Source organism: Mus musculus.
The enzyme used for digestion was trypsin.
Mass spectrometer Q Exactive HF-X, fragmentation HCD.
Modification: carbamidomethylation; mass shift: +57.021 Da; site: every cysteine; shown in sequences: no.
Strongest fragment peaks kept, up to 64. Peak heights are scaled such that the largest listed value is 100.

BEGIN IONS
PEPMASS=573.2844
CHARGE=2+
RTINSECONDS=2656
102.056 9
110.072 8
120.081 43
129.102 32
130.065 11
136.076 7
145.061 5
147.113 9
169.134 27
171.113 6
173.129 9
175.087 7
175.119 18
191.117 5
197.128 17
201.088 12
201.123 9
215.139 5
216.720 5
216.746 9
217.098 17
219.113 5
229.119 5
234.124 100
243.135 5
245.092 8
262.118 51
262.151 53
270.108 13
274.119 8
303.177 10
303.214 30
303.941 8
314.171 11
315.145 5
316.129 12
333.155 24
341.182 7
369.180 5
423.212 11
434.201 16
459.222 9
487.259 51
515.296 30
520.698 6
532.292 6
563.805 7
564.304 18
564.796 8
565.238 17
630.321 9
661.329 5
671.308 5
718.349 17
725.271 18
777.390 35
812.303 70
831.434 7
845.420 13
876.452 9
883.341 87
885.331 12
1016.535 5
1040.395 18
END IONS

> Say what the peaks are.
Imm-F (120.08), a2 (145.06), y1 (175.12), b3 (270.11), y2 (303.21), a4 (341.18), b4 (369.18), internal DPVF (459.22), y8(2+) (487.26), y4 (515.30), y5 (630.32), internal PVFDPD (671.31), y6 (777.39), y7 (876.45)

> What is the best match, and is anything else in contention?
GDPVFDPDKR
Match probability: 0.99
Also possible: n/a
Further peaks fit a co-eluting peptide: NFASCMGDSR, 2+, precursor 572.73. Ions: b2 (262.12), y2 (262.15), b3 (333.16), y4 (434.20), y5 (565.24), y6 (725.27), y7 (812.30), y8 (883.34)